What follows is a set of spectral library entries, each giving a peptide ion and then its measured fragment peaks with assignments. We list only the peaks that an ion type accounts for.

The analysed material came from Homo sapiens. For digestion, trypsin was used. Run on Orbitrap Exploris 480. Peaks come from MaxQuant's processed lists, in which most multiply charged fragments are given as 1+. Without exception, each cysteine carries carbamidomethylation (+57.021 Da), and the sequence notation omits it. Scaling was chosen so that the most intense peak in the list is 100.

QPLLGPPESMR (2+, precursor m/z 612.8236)
175.119/13 (y1)
208.108/12 (b2-H2O)
322.172/4 (b3-NH3)
339.202/4 (b3)
393.188/5 (y3)
435.257/8 (b4-NH3)
492.280/5 (b5-NH3)
619.291/15 (y5)
716.340/80 (y6)
773.361/100 (y7)
886.445/16 (y8)
999.525/23 (y9)
Match confidence: confident, 99%

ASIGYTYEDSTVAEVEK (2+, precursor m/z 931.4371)
129.102/8 (y1-H2O)
136.075/18 (imm Y)
147.112/11 (y1)
254.149/16 (b3-H2O)
258.143/10 (y2-H2O)
272.165/5 (b3)
276.156/6 (y2)
329.180/19 (b4)
474.234/10 (b5-H2O)
504.259/9 (y4)
575.297/20 (y5)
674.374/10 (y6)
775.412/6 (y7)
786.859/6 (y14-H2O^2)
862.451/14 (y8)
922.934/6 (prec-NH3^2)
977.476/23 (y9)
1106.527/61 (y10)
1269.589/45 (y11)
1370.631/100 (y12)
1533.690/27 (y13)
1590.707/38 (y14)
Match confidence: confident, 99%

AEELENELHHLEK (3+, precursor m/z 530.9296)
110.072/15 (imm H)
129.102/47 (y1-H2O)
130.087/13 (y1-NH3)
147.113/25 (y1)
173.092/80 (a2)
201.087/50 (b2)
510.265/33 (y8^2)
526.289/10 (y4)
574.793/16 (y9^2)
663.362/10 (y5)
751.371/13 (y12-H2O^2)
776.444/10 (y6)
1130.551/45 (y9-H2O)
1261.647/43 (y10)
1372.681/82 (y11-H2O)
1390.688/100 (y11)
Match confidence: confident, 99%

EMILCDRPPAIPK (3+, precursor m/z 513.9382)
129.102/10 (y1-H2O)
147.113/12 (y1)
226.155/14 (y2-H2O)
233.095/14 (a2)
244.165/78 (y2)
261.090/14 (b2)
356.160/9 (b3-H2O)
893.515/13 (y8)
1053.550/79 (y9)
1166.634/100 (y10)
1279.717/46 (y11)
Match confidence: confident, 99%